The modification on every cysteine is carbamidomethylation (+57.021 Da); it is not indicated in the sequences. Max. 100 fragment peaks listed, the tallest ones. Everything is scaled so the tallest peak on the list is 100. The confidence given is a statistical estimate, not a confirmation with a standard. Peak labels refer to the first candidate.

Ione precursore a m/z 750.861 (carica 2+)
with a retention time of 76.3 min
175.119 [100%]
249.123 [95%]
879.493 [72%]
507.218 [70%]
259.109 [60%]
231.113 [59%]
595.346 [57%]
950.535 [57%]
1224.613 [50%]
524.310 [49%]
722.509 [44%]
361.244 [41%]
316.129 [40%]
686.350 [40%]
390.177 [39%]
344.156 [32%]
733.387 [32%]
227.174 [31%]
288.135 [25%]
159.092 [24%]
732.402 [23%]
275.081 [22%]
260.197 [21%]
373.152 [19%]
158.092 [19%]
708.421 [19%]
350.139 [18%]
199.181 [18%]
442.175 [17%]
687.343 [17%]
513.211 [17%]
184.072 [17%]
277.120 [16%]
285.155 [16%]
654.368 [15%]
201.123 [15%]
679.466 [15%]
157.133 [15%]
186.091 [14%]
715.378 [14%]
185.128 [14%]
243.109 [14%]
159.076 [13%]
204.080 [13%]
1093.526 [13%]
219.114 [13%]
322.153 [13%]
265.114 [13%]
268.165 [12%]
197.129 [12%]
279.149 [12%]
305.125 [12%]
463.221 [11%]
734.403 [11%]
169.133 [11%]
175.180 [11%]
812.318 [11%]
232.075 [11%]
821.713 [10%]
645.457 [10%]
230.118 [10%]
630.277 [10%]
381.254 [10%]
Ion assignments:
- y2 +LK, 260.197
- y3 +T, 361.244
- y4 +Y, 524.310
- y5 +A, 595.346
- y6 +I, 708.421
- y8 +GN, 879.493
- y9 +A, 950.535
- y12 +GGC, 1224.613
- y13(2+) +F, 686.350
- b2 +EF, 277.120
- y10-17, 1093.526
- b2-18, 259.109
- b3-18, 316.129
- b4-18, 373.152
- a2, 249.123
- int. AGN, 243.109
- int. GGC, 275.081
- int. GNI, 285.155
Putative IDs:
#1 EFGGCAGNIAYTLK - 99%
Modified residues: only the fixed ones
Calculated mass: 1499.7079 Da
Cleavages seen: 9 of 13
Species: Cupriavidus metallidurans

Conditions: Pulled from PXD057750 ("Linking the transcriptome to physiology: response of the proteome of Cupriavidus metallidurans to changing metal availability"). Species of origin: Cupriavidus metallidurans CH34. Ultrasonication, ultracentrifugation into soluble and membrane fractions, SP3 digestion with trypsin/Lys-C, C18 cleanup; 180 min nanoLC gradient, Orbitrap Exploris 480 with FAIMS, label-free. Recorded for this sample: medium: Tris-buffered mineral salt medium with sodium gluconate. The protease used was trypsin. Mass spectrometer Orbitrap Exploris 480, fragmentation HCD.